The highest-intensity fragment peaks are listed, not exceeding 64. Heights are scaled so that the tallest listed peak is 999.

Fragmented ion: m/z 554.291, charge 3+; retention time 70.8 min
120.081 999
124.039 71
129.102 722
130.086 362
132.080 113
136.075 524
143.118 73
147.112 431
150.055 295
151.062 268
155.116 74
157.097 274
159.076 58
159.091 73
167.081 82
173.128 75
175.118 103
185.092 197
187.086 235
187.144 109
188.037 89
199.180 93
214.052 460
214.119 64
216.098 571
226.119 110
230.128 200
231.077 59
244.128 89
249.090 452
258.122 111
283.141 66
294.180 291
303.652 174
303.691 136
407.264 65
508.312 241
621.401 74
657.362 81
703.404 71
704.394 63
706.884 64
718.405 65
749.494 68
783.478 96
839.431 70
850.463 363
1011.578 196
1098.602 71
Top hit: TM[Oxidation]VGSASFDKITLFK, 99%
Molecular formula: C75H121N17O23S | Theoretical neutral mass: 1659.8542 Da | Share of listed intensity explained: 53% | Bonds covered: 10 of 14 | Species: Streptococcus mutans | Measured neutral mass: 1659.851 Da | Residues the ladder does not order: T1-M2, G4-A6, F8-D9
Ions assigned: 120.081 = Imm-F; 129.102 = y_1-H2O; 130.086 = y_1-NH3; 147.112 = y_1; 185.092 = b_2-CH4SO; 216.098 = internal-GSA; 226.119 = internal-VGS-H2O; 231.077 = b_2-H2O; 244.128 = internal-VGS; 249.090 = b_2; 294.180 = y_2; 407.264 = y_3; 508.312 = y_4; 621.401 = y_5; 657.362 = y_12++; 706.884 = y_13++; 749.494 = y_6; 1011.578 = y_8; 1098.602 = y_9

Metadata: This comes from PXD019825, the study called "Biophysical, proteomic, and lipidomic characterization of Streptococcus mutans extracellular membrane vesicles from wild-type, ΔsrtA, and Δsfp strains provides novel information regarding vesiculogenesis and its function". Species sampled: Streptococcus mutans serotype C. Streptococcus mutans wild type and deletion mutants of sortase A and the 4'-phosphopantetheinyl transferase Sfp were compared. These runs are the proteomes of cytoplasmic membrane preparations from each strain. The design tests how the gene deletions change the membrane proteome. The sample: material: cytoplasmic membrane; medium: Terleckyj defined medium; genotype: wild type. Cleaved with trypsin. Which instrument? Q Exactive HF.